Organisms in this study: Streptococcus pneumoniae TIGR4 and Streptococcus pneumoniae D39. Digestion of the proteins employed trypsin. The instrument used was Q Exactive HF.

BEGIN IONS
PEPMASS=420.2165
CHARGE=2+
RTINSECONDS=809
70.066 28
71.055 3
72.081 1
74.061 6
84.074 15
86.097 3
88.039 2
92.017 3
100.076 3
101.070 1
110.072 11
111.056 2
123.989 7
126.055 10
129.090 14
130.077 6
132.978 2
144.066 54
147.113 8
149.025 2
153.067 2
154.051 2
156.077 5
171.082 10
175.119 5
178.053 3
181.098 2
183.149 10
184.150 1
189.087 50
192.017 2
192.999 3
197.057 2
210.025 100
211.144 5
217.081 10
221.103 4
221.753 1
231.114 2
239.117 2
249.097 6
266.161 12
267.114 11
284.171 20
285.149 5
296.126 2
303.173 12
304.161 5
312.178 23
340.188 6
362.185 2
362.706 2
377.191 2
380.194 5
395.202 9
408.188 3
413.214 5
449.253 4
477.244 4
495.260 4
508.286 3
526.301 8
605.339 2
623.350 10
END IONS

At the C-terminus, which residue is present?
Lysine, symbol K.

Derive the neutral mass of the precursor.
838.418 Da, i.e. (m/z − 1.00728) × 2.

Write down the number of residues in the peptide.
A total of 7 residues.

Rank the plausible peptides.
DTPLEHK
Confidence: high, 99%
Not ruled out: none

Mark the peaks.
147.113: y1, 284.171: y2, 413.214: y3, 526.301: y4, 623.350: y5, 312.178: y5++, 362.706: y6++, 217.081: b2, 266.161: y2-H2O, 395.202: y3-H2O, 508.286: y4-H2O, 605.339: y5-H2O, 303.173: y5-H2O++, 296.126: b3-H2O, 88.039: a1, 189.087: a2, 340.188: PLE internal, 380.194: LEH internal, 477.244: PLEH internal, 70.066: Imm-P, 74.061: Imm-T, 86.097: Imm-L/I, 110.072: Imm-H

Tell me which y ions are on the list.
y1, y2, y3, y4, y5 and y6.

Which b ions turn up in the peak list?
b2.

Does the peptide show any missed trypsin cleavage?
Zero missed sites.